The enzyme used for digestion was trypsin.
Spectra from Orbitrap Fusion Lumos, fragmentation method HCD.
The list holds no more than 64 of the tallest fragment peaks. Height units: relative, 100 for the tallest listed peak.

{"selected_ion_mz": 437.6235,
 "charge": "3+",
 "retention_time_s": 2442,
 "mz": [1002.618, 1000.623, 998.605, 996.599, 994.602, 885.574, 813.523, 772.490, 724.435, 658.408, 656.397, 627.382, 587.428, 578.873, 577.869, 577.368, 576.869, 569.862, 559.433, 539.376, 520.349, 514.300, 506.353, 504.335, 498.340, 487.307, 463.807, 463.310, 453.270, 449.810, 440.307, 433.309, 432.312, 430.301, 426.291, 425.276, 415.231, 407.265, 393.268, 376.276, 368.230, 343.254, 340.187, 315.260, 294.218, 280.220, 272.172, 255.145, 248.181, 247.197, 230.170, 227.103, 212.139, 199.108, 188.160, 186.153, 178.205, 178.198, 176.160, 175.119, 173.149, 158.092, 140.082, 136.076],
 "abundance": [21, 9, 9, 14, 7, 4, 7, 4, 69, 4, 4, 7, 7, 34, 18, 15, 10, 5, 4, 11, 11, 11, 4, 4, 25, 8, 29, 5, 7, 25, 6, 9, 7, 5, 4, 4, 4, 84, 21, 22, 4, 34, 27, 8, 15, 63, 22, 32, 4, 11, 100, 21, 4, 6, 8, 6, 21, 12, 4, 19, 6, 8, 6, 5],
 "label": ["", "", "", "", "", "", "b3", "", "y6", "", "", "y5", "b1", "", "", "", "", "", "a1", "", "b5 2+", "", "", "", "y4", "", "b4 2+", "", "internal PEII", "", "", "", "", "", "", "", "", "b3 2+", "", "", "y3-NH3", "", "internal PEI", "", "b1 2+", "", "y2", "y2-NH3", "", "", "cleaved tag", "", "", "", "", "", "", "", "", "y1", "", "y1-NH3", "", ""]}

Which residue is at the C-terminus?
Arginine (R).

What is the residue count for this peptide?
Length: 7 residues.

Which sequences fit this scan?
- (tmt)-K(tmt)PEIIPR [0.99]

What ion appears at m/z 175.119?
m/z 175.119 represents y1, namely the last residue (R), charge 1+.

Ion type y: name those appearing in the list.
y1, y2, y4, y5 and y6.

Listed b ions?
b1, b3, b4 and b5.